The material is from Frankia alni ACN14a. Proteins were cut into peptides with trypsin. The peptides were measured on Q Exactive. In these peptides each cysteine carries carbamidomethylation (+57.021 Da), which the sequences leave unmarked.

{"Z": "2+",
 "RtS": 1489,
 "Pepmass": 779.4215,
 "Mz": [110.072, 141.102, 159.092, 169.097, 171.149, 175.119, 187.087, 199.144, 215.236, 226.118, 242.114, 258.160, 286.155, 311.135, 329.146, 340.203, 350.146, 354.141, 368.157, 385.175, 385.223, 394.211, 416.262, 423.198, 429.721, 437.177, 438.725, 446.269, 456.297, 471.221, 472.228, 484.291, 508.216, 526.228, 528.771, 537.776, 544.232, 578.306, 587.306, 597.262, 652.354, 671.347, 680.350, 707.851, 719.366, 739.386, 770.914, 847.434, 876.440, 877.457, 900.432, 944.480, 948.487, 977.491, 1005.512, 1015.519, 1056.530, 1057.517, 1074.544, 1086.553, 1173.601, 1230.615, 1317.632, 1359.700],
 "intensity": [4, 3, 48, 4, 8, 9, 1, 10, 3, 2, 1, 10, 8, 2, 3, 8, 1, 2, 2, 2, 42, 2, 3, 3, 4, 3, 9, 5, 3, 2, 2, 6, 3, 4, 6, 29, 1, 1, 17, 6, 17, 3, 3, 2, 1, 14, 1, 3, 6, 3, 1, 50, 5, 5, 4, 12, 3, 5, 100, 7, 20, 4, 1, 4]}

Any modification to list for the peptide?
Nope.

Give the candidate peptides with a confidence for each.
VVWVPTHSPGSHVR
Match probability: 0.99

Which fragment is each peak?
y10+ 1074.544, Imm-W 159.092, b3+ 385.223, y10++ 537.776, y11++ 587.306, y6+ 652.354, y7+ 739.386, internal VW-CO 258.160, b2+ 199.144, y8++ 438.725, y1+ 175.119, a2+ 171.149, internal VW 286.155, b4+ 484.291, y10-H2O++ 528.771, y8+ 876.440, y9+ 977.491, y10-NH3+ 1057.517, Imm-H 110.072, y12+ 1359.700, y8-H2O++ 429.721, y10-H2O+ 1056.530, a4+ 456.297, internal PTHS 423.198, y12++ 680.350, internal SPGS 329.146, y12-H2O++ 671.347, internal SPG 242.114, y11-H2O++ 578.306

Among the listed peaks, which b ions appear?
b2, b3 and b4.

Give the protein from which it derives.
NADH-quinone oxidoreductase (nuoG, Q0RRW2), residues 784 to 797.

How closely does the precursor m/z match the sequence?
The error is +4.7 ppm, given a calculated m/z of 779.4179.